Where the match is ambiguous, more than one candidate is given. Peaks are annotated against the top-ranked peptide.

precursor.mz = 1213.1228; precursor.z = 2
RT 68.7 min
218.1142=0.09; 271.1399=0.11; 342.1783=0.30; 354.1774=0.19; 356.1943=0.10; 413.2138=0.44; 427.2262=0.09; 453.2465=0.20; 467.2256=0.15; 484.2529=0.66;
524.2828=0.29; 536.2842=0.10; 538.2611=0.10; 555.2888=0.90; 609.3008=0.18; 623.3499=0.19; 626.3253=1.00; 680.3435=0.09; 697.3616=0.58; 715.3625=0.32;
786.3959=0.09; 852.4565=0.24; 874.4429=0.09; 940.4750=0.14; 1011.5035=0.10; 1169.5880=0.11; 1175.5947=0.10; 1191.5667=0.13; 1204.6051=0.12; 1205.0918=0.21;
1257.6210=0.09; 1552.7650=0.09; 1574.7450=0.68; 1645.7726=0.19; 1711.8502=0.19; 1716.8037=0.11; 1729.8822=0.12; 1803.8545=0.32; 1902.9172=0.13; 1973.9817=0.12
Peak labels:
- 218.11: y2 +AQ
- 1175.59: y13
- 271.14: b3 +(+57.02)-AAA
- 342.18: b4 +A
- 413.21: b5 +A
- 484.25: b6 +A
- 555.29: b7 +A
- 626.33: b8 +A
- 697.36: b9 +A
- 1711.85: y20-NH3
- 1204.61: precursor-NH3++
Suggested sequence: (+57.02)-AAAAAAAAAPAAAATAPTTAATTAATAAQ
Match confidence: low
Observed mass: 2424.231 Da

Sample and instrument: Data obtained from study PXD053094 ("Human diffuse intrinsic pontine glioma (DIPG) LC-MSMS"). The sample under study is from Homo sapiens. The sample: material: anti-Flag immunoprecipitate from whole-cell lysate; extract: Flag affinity pull-down, SDS-PAGE gel bands. Digestion was done with trypsin. Fragmentation: HCD; instrument: Q Exactive HF.